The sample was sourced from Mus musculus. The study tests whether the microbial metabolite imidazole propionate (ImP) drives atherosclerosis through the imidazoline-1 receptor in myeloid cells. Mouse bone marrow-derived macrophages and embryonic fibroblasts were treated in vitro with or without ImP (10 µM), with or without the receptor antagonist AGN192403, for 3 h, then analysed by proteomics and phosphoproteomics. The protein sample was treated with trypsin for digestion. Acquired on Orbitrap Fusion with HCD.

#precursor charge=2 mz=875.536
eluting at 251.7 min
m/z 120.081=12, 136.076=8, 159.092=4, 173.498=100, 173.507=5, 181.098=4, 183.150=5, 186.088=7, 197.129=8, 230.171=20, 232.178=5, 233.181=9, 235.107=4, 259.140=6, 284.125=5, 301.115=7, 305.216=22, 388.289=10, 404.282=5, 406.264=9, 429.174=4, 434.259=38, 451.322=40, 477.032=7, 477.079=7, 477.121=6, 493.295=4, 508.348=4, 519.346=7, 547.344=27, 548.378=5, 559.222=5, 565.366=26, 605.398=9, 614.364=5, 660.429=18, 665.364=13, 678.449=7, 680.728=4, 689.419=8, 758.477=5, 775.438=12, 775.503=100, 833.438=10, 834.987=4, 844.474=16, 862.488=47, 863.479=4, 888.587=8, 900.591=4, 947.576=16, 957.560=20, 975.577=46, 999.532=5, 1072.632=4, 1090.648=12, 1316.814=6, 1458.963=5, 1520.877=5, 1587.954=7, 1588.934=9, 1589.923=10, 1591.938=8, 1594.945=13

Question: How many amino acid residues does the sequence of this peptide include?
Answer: The peptide has 10 residues.

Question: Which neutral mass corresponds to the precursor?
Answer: The neutral mass is 1749.057 Da, from (m/z − 1.00728) × 2.

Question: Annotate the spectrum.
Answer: tag ion (305.216), a1 (406.264), b1 (434.259), y1 (451.322), a2 (519.346), b2 (547.344), y2 (565.366), b3 (660.429), y3 (678.449), y4-NH3 (758.477), y4 (775.503), b5-H2O (844.474), b5 (862.488), y5 (888.587), a6 (947.576), b6-H2O (957.560), b6 (975.577), b7 (1072.632), y7 (1090.648), y9 (1316.814)

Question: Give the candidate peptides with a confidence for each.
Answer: (tmtpro)-ELLDSLPLNK(tmtpro) (99%)

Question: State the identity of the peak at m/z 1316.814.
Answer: You are looking at y9 at m/z 1316.814, which corresponds to the last 9 residues (LLDSLPLNK), charge 1+.